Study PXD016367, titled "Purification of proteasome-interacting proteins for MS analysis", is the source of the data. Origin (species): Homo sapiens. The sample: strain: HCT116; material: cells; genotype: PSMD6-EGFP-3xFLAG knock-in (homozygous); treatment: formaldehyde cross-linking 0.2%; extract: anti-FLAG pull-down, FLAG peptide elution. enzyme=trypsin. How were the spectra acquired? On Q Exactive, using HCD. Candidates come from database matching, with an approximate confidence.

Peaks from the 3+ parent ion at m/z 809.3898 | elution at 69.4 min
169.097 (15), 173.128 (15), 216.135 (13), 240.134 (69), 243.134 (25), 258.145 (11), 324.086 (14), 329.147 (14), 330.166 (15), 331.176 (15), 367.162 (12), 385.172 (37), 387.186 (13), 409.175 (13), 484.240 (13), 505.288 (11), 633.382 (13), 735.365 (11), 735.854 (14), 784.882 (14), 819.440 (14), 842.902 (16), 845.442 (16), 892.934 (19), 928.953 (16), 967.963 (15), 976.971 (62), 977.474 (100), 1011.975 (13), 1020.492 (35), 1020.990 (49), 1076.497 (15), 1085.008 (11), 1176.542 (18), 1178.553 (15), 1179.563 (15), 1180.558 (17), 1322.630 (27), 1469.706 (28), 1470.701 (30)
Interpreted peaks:
- y3+ +RW[Oxidation]K, 505.288
- y4+ +K, 633.382
- y6+ +GE, 819.440
- y11+, 1322.630
- y12+ +F, 1469.706
- y12++, 735.365
- y13++ +V, 784.882
- y15++ +TD, 892.934
- y17++ +PA, 976.971
- y18++ +S, 1020.492
- y19++ +E, 1085.008
- b3+ +GSL, 258.145
- b4+ +E, 387.186
- y2-H2O+, 331.176
- y17-H2O++, 967.963
- y18-NH3++, 1011.975
- y19-NH3++, 1076.497
- y21-NH3++, 1176.542
- b3-H2O+, 240.134
- internal PA, 169.097
- internal LE, 243.134
- internal SLE, 330.166
- internal ESPA, 385.172
- internal PATDV, 484.240
- y17++ 13C, 977.474
- y18++ 13C, 1020.990
- y12+ 13C, 1470.701
Rank 1: GSLESPATDVFGSTEEGEKRW[Oxidation]K 40%
Neutral mass: 2425.148 Da